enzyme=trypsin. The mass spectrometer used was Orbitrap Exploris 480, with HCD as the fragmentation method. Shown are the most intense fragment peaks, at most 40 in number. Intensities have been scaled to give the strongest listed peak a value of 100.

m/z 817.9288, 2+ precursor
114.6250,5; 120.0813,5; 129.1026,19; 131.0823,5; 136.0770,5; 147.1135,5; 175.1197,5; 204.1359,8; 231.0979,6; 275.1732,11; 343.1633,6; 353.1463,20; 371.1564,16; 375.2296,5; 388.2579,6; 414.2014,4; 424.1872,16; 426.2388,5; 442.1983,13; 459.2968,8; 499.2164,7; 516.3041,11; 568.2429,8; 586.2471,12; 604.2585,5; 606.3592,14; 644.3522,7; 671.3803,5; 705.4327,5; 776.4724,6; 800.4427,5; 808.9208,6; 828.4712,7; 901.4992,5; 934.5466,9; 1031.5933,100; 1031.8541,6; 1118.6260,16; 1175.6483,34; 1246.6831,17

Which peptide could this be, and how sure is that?
1. ETGTAGSPGTAVFALAGK, 99%

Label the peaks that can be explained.
147.11 -> y1; 204.14 -> y2; 275.17 -> y3; 388.26 -> y4; 459.30 -> y5; 606.36 -> y6; 705.43 -> y7; 776.47 -> y8; 934.55 -> y10; 1031.59 -> y11; 516.30 -> y11^2; 1118.63 -> y12; 1175.65 -> y13; 1246.68 -> y14; 231.10 -> b2; 604.26 -> b7; 129.10 -> y1-H2O; 371.16 -> b4-H2O; 442.20 -> b5-H2O; 499.22 -> b6-H2O; 586.25 -> b7-H2O; 808.92 -> precursor-H2O^2; 343.16 -> int(SPGT); 426.24 -> int(PGTAV); 120.08 -> imm F

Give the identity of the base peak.
m/z 1031.5933 is y11: the last 11 residues (PGTAVFALAGK), charge 1+.